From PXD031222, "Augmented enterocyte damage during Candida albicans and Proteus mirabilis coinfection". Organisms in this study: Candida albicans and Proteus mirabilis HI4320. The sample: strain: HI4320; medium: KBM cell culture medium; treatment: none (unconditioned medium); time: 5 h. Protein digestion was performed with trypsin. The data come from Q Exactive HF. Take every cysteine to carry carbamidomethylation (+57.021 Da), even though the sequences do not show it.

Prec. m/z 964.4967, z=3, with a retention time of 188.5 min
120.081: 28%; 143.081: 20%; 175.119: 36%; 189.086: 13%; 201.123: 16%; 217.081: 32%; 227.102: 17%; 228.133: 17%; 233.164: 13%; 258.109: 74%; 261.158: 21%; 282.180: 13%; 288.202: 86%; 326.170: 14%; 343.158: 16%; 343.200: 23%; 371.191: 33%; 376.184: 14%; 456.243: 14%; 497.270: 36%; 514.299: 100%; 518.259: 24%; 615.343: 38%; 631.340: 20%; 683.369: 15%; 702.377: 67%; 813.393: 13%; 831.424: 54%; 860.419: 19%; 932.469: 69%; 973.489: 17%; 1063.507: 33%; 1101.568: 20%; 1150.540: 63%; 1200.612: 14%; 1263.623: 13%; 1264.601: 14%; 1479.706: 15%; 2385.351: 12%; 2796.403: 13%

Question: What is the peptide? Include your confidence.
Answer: AADLFLNDIQVLVSELSMTESTPELR (secure, 99%)

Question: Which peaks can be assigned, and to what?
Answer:
ion	m/z
y1 +R	175.12
y2 +L	288.20
y4 +PE	514.30
y5 +T	615.34
y6 +S	702.38
y7 +E	831.42
y8 +T	932.47
y9 +M	1063.51
y10 +S	1150.54
y11 +L	1263.62
y13 +SE	1479.71
b2 +AA	143.08
b3 +D	258.11
b4 +L	371.19
b5 +F	518.26
b6 +L	631.34
b8 +ND	860.42
b9 +I	973.49
b10 +Q	1101.57
b11 +V	1200.61
y4-NH3	497.27
a4	343.20
internal ST	189.09
internal LS	201.12
internal SE	217.08
internal PE	227.10
internal LN	228.13
internal LF-CO	233.16
internal LF	261.16
internal LND	343.16
internal DLF	376.18
internal LNDI	456.24
imm(F)	120.08

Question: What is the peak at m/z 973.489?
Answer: Ion: b9. m/z: 973.489. Corresponds to the first 9 residues (AADLFLNDI), charge 1+.

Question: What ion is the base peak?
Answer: m/z 514.299 corresponds to y4, i.e. the last 4 residues (PELR), charge 1+.

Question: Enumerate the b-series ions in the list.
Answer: b2, b3, b4, b5, b6, b8, b9, b10 and b11.